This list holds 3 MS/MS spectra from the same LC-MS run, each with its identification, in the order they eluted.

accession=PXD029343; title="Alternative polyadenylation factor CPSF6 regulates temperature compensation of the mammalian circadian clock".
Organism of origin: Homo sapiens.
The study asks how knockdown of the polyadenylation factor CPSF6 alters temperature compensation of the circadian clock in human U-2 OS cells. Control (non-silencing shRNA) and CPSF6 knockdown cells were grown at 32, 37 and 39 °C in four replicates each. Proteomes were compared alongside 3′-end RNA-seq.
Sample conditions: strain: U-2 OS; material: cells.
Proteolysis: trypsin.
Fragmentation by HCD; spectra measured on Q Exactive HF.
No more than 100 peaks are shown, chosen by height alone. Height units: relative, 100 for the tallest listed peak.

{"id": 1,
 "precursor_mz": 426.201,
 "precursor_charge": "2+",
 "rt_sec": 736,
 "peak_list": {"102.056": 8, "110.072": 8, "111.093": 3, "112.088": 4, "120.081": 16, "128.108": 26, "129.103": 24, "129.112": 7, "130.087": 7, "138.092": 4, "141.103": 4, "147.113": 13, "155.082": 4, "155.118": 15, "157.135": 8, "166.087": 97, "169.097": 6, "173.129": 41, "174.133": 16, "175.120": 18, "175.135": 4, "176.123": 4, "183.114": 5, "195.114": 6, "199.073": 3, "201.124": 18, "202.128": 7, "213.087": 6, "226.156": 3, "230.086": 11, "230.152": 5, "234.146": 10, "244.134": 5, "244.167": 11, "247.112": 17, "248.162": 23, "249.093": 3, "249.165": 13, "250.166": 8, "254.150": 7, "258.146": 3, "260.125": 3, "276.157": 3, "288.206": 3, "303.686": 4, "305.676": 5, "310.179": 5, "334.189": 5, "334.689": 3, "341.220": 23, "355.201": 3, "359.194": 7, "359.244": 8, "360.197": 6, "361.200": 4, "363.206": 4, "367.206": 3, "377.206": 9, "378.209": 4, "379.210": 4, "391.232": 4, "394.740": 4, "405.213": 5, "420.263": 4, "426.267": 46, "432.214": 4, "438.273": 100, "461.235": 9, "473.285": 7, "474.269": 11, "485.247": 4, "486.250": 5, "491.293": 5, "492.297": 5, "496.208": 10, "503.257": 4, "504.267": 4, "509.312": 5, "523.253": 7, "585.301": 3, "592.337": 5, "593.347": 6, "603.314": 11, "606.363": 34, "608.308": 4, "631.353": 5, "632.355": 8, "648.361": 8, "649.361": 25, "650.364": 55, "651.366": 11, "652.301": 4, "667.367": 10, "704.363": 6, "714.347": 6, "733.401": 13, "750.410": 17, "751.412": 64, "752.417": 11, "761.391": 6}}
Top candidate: M[+15.9949]TEDALR
Est. probability: 90%
Other candidates: -
Mods: oxidation on M1
Order taken from the database: none
Labelled peaks:
* 175.120 = y1
* 288.206 = y2
* 359.244 = y3
* 474.269 = y4
* 603.314 = y5
* 704.363 = y6
* 249.093 = b2
* 585.301 = y5-H2O
* 102.056 = immonium E
* 112.088 = immonium R-NH3
* 176.123 = y1 M+1
Likely also present: VTGTLETK (2+, m/z 424.74): y1 147.113, b2 201.124, y2 248.162, b3 258.146, b4 359.194, y3 377.206, y6 648.361

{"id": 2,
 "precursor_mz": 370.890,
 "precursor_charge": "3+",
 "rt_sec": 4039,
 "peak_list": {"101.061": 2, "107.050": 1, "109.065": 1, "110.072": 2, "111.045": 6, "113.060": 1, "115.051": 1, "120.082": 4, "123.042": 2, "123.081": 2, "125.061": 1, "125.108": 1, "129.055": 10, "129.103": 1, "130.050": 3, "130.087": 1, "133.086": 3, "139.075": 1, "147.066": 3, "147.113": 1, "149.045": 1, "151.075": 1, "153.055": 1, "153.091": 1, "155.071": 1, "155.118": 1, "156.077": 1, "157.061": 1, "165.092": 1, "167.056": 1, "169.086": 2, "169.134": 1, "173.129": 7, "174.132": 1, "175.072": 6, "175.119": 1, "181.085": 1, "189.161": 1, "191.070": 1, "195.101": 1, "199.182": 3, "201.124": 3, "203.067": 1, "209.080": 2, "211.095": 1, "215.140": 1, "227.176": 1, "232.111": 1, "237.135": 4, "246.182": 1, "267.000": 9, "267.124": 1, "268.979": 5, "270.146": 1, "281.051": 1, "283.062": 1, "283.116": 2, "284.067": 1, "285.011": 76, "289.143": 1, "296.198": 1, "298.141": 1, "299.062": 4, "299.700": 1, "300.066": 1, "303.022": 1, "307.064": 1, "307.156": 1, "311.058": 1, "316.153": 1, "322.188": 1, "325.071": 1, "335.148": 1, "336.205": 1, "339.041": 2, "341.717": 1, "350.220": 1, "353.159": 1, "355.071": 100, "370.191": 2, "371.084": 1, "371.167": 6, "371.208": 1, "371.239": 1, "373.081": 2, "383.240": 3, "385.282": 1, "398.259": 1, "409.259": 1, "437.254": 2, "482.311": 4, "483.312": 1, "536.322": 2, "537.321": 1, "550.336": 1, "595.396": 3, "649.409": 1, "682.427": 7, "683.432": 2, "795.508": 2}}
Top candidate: DSILSIVHVK
Est. probability: 90%
Other candidates: -
Mods: none
Order taken from the database: D1-S2
Labelled peaks:
* 147.113 = y1
* 246.182 = y2
* 383.240 = y3
* 482.311 = y4
* 595.396 = y5
* 682.427 = y6
* 341.717 = y6^2+
* 795.508 = y7
* 398.259 = y7^2+
* 203.067 = b2
* 316.153 = b3
* 129.103 = y1-H2O
* 130.087 = y1-NH3
* 298.141 = b3-H2O
* 175.072 = a2
* 110.072 = immonium H
* 483.312 = y4 M+1
* 683.432 = y6 M+1

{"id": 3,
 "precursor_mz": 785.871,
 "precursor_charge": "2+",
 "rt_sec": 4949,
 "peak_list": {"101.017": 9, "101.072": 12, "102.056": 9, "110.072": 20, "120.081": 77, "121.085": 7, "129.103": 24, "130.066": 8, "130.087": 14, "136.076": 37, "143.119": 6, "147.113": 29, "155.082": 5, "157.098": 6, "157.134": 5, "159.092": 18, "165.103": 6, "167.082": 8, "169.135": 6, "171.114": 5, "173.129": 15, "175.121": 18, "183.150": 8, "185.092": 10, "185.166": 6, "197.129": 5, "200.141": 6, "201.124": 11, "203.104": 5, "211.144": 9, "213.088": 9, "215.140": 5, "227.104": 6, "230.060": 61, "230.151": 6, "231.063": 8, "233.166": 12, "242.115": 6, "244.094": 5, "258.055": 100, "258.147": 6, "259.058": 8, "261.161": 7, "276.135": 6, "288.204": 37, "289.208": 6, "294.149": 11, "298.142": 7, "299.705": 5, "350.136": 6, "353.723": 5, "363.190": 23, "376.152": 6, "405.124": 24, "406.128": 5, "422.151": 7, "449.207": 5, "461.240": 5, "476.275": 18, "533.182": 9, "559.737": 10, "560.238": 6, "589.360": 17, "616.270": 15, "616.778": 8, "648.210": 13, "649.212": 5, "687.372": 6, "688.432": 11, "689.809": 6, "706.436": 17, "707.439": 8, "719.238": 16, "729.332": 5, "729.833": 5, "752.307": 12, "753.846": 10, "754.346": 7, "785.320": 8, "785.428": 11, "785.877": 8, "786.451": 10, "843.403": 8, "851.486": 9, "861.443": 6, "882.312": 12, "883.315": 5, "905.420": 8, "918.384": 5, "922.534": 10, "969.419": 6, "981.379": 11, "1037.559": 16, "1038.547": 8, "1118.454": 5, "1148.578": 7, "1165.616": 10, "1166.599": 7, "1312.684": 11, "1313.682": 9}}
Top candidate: IPDYLWM[+15.9949]GLDGM[+15.9949]K
Est. probability: 90%
Other candidates: -
Mods: oxidation on M7 and oxidation on M12
Order taken from the database: D3-L5, W6-G11
Labelled peaks:
* 147.113 = y1
* 294.149 = y2
* 969.419 = y8
* 729.332 = y12^2+
* 211.144 = b2
* 129.103 = y1-H2O
* 130.087 = y1-NH3
* 230.151 = y2-CH4SO
* 905.420 = y8-CH4SO
* 183.150 = a2
* 136.076 = immonium Y
* 159.092 = immonium W
* 729.833 = y12^2+ M+1